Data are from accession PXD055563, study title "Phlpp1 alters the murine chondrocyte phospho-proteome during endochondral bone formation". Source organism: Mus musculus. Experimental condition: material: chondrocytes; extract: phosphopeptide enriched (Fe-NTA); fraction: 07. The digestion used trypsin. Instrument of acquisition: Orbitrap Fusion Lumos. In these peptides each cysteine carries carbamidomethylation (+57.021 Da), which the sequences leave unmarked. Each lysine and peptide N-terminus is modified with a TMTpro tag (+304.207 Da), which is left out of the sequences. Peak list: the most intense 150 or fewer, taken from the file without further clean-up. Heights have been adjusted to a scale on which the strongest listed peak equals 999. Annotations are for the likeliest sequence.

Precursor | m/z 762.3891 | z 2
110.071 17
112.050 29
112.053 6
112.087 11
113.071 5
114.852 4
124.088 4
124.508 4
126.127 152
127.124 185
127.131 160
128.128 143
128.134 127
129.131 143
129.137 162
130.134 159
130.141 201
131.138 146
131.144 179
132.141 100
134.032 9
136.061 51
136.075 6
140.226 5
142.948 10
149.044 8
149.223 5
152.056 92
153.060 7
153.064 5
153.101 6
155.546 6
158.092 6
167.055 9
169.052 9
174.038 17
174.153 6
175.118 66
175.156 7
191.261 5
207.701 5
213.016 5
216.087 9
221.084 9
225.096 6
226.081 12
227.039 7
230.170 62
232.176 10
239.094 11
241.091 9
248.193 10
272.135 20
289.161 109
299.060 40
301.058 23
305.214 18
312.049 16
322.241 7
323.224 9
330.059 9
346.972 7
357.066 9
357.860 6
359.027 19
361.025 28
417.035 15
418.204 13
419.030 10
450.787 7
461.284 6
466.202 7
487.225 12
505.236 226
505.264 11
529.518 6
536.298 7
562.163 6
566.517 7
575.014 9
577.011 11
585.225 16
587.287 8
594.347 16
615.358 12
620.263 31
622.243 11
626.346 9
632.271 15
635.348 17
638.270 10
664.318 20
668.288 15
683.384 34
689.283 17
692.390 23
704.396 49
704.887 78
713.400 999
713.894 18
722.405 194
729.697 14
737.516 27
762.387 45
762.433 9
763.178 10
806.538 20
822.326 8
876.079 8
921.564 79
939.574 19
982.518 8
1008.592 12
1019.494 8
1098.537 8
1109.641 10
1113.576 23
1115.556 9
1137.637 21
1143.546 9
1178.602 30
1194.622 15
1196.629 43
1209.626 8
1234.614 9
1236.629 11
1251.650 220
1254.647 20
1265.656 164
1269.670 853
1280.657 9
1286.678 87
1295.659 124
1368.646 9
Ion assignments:
175.12	y1
289.16	y2
418.20	y3
505.24	y4
620.26	y5
737.52	b1
158.09	y1-NH3
272.14	y2-NH3
487.23	y4-H2O
689.28	y6-H3PO4
806.54	b2-H3PO4
921.56	b3-H3PO4
1008.59	b4-H3PO4
1137.64	b5-H3PO4
626.35	b6-H3PO4²⁺
713.40	precursor-H3PO4²⁺
762.39	precursor²⁺
112.09	imm. R-NH3
305.21	cleaved tag
126.13	reporter ion
127.12	reporter ion
127.13	reporter ion
128.13	reporter ion
128.13	reporter ion
129.13	reporter ion
129.14	reporter ion
130.13	reporter ion
130.14	reporter ion
131.14	reporter ion
131.14	reporter ion
132.14	reporter ion
Best hit: KS(+79.97)DSENR [99%]
PTMs: phosphorylation on S2
Monoisotopic mass: 1522.7638 Da
Error: -0.1 ppm
Bond coverage: 6 of 6
Protein: AP-3 complex subunit beta-1 (Ap3b1, Q9Z1T1)
Position in protein: 760-766
Measured neutral mass: 1522.764 Da